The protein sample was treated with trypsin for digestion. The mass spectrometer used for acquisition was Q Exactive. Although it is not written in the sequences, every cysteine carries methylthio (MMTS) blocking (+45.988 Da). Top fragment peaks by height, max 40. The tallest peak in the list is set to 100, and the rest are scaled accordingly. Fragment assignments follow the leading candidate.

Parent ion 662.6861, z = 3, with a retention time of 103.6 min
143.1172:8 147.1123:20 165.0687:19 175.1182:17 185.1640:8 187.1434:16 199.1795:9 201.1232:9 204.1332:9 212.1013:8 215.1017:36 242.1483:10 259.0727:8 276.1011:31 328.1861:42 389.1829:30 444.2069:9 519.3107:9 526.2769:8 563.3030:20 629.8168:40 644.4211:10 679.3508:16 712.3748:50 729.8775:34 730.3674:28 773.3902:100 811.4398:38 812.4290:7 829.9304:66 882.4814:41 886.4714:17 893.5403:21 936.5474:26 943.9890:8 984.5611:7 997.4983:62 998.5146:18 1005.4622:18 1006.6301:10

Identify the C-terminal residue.
Arginine (R).

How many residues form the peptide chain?
Residue count: 18.

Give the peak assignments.
y1 175.1182, int LS 201.1232, int NP 212.1013, b2 215.1017, b3 328.1861, y11++ 629.8168, y12++ 679.3508, y13++ 729.8775, y14++ 773.3902, y15++ 829.9304, y16++ 886.4714, y17++ 943.9890, y9 1005.4622

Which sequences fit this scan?
VDILSTVPRPGYNPSSQR
Confidence: 0.99

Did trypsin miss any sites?
No site was missed.

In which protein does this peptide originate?
20S rRNA accumulation protein 4 (TSR4, P25040), residues 329 to 346.